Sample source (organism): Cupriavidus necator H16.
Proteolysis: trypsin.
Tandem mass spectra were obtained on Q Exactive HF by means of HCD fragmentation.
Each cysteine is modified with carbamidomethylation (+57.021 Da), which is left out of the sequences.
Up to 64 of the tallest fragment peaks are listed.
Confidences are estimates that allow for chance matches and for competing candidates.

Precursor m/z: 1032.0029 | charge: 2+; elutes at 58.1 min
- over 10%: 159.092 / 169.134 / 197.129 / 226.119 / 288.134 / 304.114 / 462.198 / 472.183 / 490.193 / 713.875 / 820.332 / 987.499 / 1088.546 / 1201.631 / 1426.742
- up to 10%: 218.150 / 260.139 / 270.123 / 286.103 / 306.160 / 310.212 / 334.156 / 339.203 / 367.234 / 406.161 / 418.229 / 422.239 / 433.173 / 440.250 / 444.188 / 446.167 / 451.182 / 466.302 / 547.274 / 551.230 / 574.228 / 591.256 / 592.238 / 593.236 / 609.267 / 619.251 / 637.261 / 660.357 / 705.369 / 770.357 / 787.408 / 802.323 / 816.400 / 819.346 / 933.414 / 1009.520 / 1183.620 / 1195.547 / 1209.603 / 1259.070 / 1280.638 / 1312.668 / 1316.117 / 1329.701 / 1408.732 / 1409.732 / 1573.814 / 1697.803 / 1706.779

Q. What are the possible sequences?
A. SDTWFPQLTPTELEAEAK
Conf.: confident, 99%

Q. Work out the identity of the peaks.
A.
* 159.092 = Imm-W
* 218.150 = y2+
* 226.119 = PQ internal
* 260.139 = TW-CO internal
* 270.123 = TW-H2O internal
* 286.103 = b3-H2O+
* 288.134 = TW internal
* 304.114 = b3+
* 306.160 = WF-CO internal
* 334.156 = WF internal
* 339.203 = PQL internal
* 418.229 = y4+
* 440.250 = PQLT internal
* 462.198 = a4+
* 472.183 = b4-H2O+
* 490.193 = b4+
* 547.274 = y5+
* 609.267 = a5+
* 619.251 = b5-H2O+
* 637.261 = b5+
* 660.357 = y6+
* 705.369 = y13-NH3++
* 713.875 = y13++
* 787.408 = y14++
* 987.499 = y9+
* 1088.546 = y10+
* 1183.620 = y11-H2O+
* 1201.631 = y11+
* 1312.668 = y12-NH3+
* 1329.701 = y12+
* 1408.732 = y13-H2O+
* 1409.732 = y13-H2O+ isotope
* 1426.742 = y13+
* 1573.814 = y14+